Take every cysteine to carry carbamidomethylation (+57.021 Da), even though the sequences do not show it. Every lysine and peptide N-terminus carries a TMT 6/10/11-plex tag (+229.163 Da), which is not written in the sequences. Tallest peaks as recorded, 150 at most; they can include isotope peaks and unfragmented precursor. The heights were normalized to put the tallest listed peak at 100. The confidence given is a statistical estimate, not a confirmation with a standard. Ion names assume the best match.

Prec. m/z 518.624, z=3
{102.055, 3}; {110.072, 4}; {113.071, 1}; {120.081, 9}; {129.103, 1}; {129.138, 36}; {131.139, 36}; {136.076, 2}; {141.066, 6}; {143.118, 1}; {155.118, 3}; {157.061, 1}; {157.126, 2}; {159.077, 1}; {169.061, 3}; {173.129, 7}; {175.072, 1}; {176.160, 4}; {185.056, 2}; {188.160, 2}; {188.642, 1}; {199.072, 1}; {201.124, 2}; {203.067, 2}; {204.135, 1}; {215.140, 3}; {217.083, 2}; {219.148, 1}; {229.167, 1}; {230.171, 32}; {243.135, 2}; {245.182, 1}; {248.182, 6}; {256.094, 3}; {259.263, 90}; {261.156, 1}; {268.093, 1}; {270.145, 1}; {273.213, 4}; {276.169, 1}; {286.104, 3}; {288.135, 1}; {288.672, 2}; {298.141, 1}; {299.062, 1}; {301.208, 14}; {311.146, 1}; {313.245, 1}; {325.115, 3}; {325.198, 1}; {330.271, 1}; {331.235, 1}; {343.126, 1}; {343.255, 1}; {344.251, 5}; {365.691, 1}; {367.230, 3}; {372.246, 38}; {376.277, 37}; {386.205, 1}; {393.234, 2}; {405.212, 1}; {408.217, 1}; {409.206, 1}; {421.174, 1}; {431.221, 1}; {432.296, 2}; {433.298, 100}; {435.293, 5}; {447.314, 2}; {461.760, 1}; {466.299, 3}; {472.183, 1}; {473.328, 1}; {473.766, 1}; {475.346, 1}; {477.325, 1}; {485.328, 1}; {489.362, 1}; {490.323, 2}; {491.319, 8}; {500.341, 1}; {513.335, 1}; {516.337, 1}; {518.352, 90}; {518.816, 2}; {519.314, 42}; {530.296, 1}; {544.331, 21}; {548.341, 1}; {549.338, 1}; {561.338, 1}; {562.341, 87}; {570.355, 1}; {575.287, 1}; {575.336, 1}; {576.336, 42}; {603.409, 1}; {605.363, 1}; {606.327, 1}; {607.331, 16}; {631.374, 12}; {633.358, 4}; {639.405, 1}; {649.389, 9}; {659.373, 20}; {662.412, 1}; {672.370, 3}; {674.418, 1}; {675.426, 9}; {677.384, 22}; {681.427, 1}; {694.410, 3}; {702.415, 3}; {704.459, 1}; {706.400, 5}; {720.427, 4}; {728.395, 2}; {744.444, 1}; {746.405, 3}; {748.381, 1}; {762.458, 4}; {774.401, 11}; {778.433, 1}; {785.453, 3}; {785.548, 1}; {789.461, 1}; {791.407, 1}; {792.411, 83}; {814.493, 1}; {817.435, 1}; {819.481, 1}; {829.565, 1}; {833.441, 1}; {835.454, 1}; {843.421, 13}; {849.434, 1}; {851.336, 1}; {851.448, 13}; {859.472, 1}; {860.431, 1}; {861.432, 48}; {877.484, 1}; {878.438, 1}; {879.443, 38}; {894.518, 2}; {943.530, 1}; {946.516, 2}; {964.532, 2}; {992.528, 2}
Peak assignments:
- 102.055: immonium E
- 120.081: immonium F
- 129.138: reporter
- 131.139: reporter
- 141.066: internal GT-H2O
- 159.077: internal GT
- 173.129: internal SL-CO
- 175.072: internal DS-CO
- 185.056: internal DS-H2O
- 188.642: y1++
- 199.072: internal TD-H2O
- 201.124: internal SL
- 203.067: internal DS
- 215.140: internal LE-CO
- 217.083: internal TD
- 230.171: intact tag
- 243.135: internal LE
- 273.213: a1
- 301.208: b1
- 344.251: a2
- 372.246: b2
- 376.277: y1
- 421.174: internal FGTD
- 433.298: y2
- 491.319: a3
- 544.331: y3-H2O
- 548.341: a4
- 562.341: y3
- 576.336: b4
- 649.389: a5
- 659.373: b5-H2O
- 675.426: y4
- 677.384: b5
- 744.444: y5-H2O
- 762.458: y5
- 774.401: b6-H2O
- 792.411: b6
- 851.448: a7
- 859.472: y6-H2O
- 861.432: b7-H2O
- 877.484: y6
- 879.443: b7
- 964.532: a8
- 992.528: b8
Possible peptides:
* AAFGTDSLEGK (0.99)
Mods: only the fixed ones
Molecular formula: C63[13C]8H114N14[15N]2O22
Monoisotopic mass: 1552.8503 Da
Matched intensity: 65%
Bonds covered: 9 of 10
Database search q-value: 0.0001
Protein match: Leucine dehydrogenase (yqiT, P54531)
Residues: 164-174
Precursor neutral mass: 1552.850 Da
Order not fixed by the main ion series: F3-G4

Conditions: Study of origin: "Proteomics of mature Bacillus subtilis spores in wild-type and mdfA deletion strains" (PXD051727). Sample source (organism): Bacillus subtilis PY79. Sample details: strain: PY79; material: mature spores; extract: high pH reversed-phase peptide fraction; fraction: 4. The peptides come from proteins digested with trypsin. MS instrument: Orbitrap Fusion.